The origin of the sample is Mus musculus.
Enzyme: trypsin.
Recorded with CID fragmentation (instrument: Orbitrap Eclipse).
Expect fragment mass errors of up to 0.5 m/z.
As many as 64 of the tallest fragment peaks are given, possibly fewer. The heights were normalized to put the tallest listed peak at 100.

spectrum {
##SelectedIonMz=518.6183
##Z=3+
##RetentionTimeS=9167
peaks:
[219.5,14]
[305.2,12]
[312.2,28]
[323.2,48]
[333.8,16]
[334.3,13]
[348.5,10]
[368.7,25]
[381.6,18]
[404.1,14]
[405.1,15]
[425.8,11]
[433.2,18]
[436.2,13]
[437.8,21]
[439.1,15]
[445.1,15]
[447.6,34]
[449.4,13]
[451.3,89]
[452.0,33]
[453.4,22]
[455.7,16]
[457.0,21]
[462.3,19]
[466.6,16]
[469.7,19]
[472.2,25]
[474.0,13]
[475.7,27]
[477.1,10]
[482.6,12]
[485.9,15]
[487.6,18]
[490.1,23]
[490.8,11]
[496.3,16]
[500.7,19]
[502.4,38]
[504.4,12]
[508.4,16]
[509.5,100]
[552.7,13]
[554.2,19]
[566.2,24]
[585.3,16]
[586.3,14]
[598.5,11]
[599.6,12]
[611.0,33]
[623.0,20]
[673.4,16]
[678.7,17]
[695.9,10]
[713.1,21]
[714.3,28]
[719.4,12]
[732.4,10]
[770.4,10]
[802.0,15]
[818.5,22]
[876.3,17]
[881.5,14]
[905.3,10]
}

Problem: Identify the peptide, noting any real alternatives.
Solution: [Acetyl]-SGFLEELLGDK[TMTpro] 99%

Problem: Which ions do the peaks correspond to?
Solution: 451.3 -> y1+ | 611.0 -> y8++ | 566.2 -> y2+ | 490.1 -> y6++ | 818.5 -> b7+ | 713.1 -> y10++ | 554.2 -> y7++

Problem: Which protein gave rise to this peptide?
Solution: Nucleoredoxin (Nxn, P97346), residues 2 to 12.